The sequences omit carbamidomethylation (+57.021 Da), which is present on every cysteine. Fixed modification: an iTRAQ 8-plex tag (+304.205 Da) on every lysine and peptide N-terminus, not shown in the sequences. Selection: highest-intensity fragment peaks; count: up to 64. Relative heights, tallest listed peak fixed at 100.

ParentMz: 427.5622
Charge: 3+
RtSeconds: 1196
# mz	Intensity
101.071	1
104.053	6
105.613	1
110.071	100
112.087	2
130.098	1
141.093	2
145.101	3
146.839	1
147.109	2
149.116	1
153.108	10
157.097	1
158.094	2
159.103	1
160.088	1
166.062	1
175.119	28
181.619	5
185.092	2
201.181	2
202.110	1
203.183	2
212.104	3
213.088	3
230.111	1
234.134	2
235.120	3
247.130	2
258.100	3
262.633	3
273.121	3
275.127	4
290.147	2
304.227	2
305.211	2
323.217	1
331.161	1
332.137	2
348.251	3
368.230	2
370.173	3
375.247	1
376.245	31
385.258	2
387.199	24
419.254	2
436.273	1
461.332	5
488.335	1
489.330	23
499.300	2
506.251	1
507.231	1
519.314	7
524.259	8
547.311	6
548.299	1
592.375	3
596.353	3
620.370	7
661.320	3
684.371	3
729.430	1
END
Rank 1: ALMHHPDR - 0.99
Molecular formula: C48[13C]7H89N18[15N]O14S
Mass error: -8.9 ppm
Cleavages seen: 7 of 7
Organism: Capra hircus
Neutral mass: 1279.665 Da
Stretches of unproven order: none
Interpreted peaks:
* 104.05 = immonium M
* 110.07 = immonium H
* 112.09 = immonium R-NH3
* 158.09 = y1-NH3
* 175.12 = y1
* 185.09 = internal PD-CO
* 213.09 = internal PD
* 235.12 = internal HP
* 247.13 = internal HH-CO
* 262.63 = y4^2
* 273.12 = y2-NH3
* 275.13 = internal HH
* 290.15 = y2
* 305.21 = tag ion
* 331.16 = y5^2
* 348.25 = a1
* 370.17 = y3-NH3
* 376.25 = b1
* 387.20 = y3
* 461.33 = a2
* 489.33 = b2
* 506.25 = y4-H2O
* 507.23 = y4-NH3
* 524.26 = y4
* 592.38 = a3
* 620.37 = b3
* 661.32 = y5

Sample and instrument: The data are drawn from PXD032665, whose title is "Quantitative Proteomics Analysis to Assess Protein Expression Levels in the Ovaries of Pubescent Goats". The sample material stems from Capra hircus. Recorded for this sample: strain: Anhui white goat; material: ovary; itraq mix: prepubertal and pubertal ovaries. The protease used was trypsin. Run on Q Exactive HF.